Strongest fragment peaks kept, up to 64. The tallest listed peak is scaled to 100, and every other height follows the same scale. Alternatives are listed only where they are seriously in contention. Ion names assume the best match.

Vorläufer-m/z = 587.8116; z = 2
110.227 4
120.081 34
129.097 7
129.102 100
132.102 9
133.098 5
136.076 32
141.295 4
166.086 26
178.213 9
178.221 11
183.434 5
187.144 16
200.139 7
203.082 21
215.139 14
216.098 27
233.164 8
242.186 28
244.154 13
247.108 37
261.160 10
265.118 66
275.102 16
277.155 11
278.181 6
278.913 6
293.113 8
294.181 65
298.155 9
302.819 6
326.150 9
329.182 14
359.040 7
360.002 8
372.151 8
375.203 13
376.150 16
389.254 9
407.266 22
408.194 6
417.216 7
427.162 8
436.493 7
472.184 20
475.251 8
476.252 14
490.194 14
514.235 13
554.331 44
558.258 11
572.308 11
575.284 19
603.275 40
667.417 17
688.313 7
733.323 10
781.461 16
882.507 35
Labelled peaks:
265.118,a2
294.181,y2
554.331,y4
603.275,b5-H2O
882.507,y7
120.081,Imm-F
136.076,Imm-Y
242.186,LK internal
216.098,TN internal
166.086,y1
407.266,y3
667.417,y5
275.102,b2-H2O
781.461,y6
376.150,b3-H2O
490.194,b4-H2O
476.252,TNIF internal
329.182,TNI internal
375.203,NIF internal
277.155,y2-NH3
261.160,IF internal
389.254,y3-H2O
233.164,IF-CO internal
293.113,b2
Ranking: {"EYTNIFLKF": "high, 99%"}
Mods: none
Chemical formula: C58H83N11O15
Calculated mass: 1173.6070 Da
Bonds covered: 7 of 8
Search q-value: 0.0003
Taxon: Homo sapiens
Order taken from the database: E1-Y2

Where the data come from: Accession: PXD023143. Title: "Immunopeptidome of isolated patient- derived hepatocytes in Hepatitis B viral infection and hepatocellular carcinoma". The specimen is from Homo sapiens. Conditions of this sample: extract: HLA-I bound peptides (immunoprecipitation). Prep note: protease digestion skipped. Fragmentation: HCD; instrument: Orbitrap Fusion Lumos.